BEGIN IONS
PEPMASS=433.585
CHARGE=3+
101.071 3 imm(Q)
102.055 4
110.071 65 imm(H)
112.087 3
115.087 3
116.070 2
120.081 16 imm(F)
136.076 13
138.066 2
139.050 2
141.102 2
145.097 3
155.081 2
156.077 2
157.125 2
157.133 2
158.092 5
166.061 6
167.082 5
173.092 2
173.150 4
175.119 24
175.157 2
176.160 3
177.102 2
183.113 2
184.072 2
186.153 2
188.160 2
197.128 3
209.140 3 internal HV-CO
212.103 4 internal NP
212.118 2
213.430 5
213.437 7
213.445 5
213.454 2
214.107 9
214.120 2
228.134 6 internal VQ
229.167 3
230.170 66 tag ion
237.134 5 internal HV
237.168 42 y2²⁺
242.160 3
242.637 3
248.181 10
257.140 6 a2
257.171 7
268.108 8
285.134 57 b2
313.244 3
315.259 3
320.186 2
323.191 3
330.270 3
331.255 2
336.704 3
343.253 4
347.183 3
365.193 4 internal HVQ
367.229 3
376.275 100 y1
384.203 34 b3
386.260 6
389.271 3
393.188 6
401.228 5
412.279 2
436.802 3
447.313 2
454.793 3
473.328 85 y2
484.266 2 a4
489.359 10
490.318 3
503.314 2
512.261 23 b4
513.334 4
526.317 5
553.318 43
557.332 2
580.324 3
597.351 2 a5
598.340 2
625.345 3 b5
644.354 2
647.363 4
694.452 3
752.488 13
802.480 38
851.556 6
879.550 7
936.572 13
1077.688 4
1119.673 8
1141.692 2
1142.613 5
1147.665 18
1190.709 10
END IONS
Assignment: FHVQLSNPK[TMT6plex] (confident)
PTMs: a TMT 6/10/11-plex tag on K9 | Intensity explained: 55% | Backbone bonds with an ion: 6 of 8 | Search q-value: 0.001 | Protein: Integrin beta-4 (ITGB4, P16144) | Protein positions: 1079-1087 | Stretches of unproven order: F1-H2, S6-N7

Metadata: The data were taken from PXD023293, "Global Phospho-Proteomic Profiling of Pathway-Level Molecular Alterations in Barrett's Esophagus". The material is from Homo sapiens. The sample: material: esophageal biopsy; multiplexed: Barrett's esophagus, paired adjacent normal and non-Barrett's control biopsies. Cleaved with trypsin. Instrument used: Q Exactive HF-X. Note that fragments of known charge are reported as if singly charged.